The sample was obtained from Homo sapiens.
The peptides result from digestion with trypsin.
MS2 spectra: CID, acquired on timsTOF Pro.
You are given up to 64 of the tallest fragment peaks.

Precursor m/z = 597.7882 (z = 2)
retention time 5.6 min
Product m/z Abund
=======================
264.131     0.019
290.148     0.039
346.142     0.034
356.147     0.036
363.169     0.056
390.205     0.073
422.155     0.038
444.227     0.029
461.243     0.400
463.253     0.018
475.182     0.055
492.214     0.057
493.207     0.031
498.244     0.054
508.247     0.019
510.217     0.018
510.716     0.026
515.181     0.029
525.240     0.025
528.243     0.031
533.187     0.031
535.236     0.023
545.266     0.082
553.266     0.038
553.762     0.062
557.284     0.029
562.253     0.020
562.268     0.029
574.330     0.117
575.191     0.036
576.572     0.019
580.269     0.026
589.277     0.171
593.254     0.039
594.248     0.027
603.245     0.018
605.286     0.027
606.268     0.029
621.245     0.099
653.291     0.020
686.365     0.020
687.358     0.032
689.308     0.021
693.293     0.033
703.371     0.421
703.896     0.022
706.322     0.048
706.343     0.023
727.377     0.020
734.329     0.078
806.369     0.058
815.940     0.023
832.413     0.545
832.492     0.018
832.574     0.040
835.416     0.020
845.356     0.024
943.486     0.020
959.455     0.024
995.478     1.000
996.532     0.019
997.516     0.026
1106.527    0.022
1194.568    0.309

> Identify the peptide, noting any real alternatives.
AQYEEIAQRS, 0.99

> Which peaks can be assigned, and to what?
mz,ion
346.142,b3-17
363.169,b3
390.205,y3
422.155,internal-YEE
444.227,y4-17
461.243,y4
475.182,b4-17
492.214,b4
498.244,y8^2
535.236,internal-YEEI
545.266,b9^2
553.266,y9-18^2
553.762,y9-17^2
562.268,y9^2
574.330,y5
589.277,parent-17^2
593.254,a5
603.245,b5-18
621.245,b5
703.371,y6
706.343,a6
734.329,b6
832.413,y7
995.478,y8
1106.527,y9-17
1194.568,parent